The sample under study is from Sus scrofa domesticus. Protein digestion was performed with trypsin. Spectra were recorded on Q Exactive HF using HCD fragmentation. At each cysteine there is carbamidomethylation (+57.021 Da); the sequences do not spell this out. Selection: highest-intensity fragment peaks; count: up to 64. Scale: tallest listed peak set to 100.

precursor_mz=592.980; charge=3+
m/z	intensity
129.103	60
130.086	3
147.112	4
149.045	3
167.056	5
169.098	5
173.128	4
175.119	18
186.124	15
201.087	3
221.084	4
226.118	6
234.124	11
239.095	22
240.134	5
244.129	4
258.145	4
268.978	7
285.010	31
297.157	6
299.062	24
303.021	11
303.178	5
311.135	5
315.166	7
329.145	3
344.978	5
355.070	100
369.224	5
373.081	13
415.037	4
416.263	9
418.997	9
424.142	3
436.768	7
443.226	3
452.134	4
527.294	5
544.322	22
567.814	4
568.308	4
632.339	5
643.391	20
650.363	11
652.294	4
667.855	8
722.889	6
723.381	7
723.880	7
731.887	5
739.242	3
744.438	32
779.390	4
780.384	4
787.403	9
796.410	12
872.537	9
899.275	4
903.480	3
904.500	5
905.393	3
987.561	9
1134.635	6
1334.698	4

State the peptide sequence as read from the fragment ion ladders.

A precursor at m/z 592.980 with charge 3+ means a neutral mass of 1775.918 Da.

From a start of water plus a proton (19.018), the y ions read from the C-terminal end:
y1 175.119: +156.101 = R
y2 303.178: +128.059 = Q
y3 416.263: +113.085 = L/I
y4 544.322: +128.059 = Q
y5 643.391: +99.069 = V
y6 744.438: +101.047 = T
y7 872.537: +128.099 = K
y8 987.561: +115.024 = D
y9 1134.635: +147.074 = F
y11 1334.698: +200.063 = possibly A + E
From the final y ion to the whole peptide (MH+): 442.23 = a gap of unknown composition

From the N-terminus, the b series, with one proton (1.007) as its origin:
b2 186.124: +185.117 = possibly G + K
b3 315.166: +129.042 = E
b4 443.226: +128.060 = Q
b 905.393: +462.167 = a gap of unknown composition

That gives <185.117>EQ<200.063>FDKTVQLQR; these steps do not settle the rest. Read L as L or I.

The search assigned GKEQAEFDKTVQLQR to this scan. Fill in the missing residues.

185.117 Da is GK, whose residues add up to 185.116.
200.063 Da is AE, whose residues add up to 200.080.
Its calculated mass is 1775.917 Da, and the precursor gives 1775.918.

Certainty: very strong
Identified fragments: 175.119: y1 | 303.178: y2 | 416.263: y3 | 544.322: y4 | 643.391: y5 | 744.438: y6 | 872.537: y7 | 436.768: y7++ | 987.561: y8 | 1134.635: y9 | 567.814: y9++ | 632.339: y10++ | 1334.698: y11 | 667.855: y11++ | 731.887: y12++ | 796.410: y13++ | 186.124: b2 | 315.166: b3 | 443.226: b4 | 905.393: b8 | 527.294: y4-NH3 | 722.889: y12-H2O++ | 723.381: y12-NH3++ | 787.403: y13-H2O++ | 169.098: b2-NH3 | 297.157: b3-H2O | 311.135: internal EQA-H2O | 329.145: internal EQA | 723.880: y12-NH3++ M+1